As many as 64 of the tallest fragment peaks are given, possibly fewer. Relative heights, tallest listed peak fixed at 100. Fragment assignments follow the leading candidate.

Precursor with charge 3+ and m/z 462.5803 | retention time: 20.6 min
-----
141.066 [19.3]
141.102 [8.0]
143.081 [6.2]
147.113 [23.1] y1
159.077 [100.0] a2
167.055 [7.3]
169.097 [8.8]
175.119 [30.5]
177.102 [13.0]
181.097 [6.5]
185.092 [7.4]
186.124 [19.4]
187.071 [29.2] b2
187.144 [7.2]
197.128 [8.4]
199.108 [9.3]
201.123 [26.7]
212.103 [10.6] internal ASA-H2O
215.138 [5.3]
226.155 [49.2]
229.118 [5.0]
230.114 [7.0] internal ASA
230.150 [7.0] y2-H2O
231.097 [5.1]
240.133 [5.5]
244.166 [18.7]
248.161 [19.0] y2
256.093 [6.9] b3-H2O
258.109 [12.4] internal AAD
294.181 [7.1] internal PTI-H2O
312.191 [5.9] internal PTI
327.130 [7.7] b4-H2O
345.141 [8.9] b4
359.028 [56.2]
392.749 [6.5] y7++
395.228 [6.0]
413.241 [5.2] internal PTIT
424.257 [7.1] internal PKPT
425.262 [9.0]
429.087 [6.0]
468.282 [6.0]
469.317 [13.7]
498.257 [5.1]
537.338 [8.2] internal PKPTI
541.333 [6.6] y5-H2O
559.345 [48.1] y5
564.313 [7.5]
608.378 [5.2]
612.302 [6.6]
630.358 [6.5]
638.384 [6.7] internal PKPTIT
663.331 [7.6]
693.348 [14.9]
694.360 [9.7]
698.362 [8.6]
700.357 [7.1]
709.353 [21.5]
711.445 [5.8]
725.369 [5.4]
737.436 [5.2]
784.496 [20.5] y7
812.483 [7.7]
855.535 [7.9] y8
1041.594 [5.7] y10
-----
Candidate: DASAADAPKPTITK - 0.99
Chemical formula: C59H100N16O22
Precursor mass error: -0.5 ppm
Share of listed intensity explained: 43%
Bond coverage: 7 of 13
Protein: Elongation factor 1-alpha (MMYC01_207694, A0A175VWA8)
Position in protein: 140-153
Protein's organism: Madurella mycetomatis
Measured neutral mass: 1384.719 Da
Specificity: one end was not made by the enzyme
Residues the ladder does not order: D1-A2, S3-A4, A5-D6, P8-K9, P10-I12

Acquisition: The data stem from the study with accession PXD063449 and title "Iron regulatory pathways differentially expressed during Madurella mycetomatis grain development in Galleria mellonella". The sample was taken from Madurella mycetomatis. Sample conditions: strain: MM55; material: mycelia; treatment: iron limitation; time: 7 days; medium: iron-deplete yeast nitrogen base with glucose and glutamine, pH 6.5; extract: SDS lysate, FASP tryptic digest. Peptides were produced with trypsin as the protease. Acquisition: HCD on Q Exactive.